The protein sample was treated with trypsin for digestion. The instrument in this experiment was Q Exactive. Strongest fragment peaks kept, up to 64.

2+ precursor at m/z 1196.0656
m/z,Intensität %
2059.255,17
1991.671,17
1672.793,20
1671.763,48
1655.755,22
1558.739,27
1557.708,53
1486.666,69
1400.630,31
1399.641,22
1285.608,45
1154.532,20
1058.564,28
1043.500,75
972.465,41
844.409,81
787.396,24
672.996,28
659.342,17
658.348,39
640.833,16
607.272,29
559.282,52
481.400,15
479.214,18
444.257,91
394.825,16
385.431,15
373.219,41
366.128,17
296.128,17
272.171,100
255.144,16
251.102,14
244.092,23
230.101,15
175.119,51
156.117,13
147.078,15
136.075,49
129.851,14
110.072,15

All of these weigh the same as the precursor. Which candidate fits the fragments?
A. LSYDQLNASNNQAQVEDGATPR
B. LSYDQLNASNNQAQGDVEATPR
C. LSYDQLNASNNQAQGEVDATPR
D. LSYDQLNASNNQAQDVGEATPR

C - LSYDQLNASNNQAQGEVDATPR.

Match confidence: 99%
Fragment annotation: 175.119 = y1; 272.171 = y2; 373.219 = y3; 444.257 = y4; 559.282 = y5; 658.348 = y6; 787.396 = y7; 844.409 = y8; 972.465 = y9; 1043.500 = y10; 1285.608 = y12; 1399.641 = y13; 1486.666 = y14; 1557.708 = y15; 1671.763 = y16; 479.214 = b4; 607.272 = b5; 255.144 = y2-NH3; 1154.532 = y11-NH3; 244.092 = internal DQ; 251.102 = internal SY; 366.128 = internal SYD; 136.075 = Imm-Y